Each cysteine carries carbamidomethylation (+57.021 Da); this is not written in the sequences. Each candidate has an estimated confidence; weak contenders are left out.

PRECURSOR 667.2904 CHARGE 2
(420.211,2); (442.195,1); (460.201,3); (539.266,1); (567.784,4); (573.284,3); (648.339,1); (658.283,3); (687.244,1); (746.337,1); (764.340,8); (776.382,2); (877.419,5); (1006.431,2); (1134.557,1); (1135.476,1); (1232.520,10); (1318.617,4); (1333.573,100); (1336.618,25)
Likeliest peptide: TPEDDEEEK(hib)R
Chance of being right: 40%
Runners-up: anything else 60%
Precursor neutral mass: 1332.566 Da
Assigned peaks: 776.382 -> y5, 1006.431 -> y7, 1135.476 -> y8, 1232.520 -> y9, 687.244 -> b6, 658.283 -> prec-18^2, 1333.573 -> prec

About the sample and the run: organism=Mus musculus. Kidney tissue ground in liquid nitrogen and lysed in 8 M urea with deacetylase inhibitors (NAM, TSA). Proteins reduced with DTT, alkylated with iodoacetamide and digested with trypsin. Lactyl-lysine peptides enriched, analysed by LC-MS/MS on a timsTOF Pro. Sample conditions: material: kidney. The enzyme used for digestion was trypsin. Note that the instrument was timsTOF Pro. Multiply charged fragments may be listed at their singly charged m/z, since the data were charge-deconvoluted.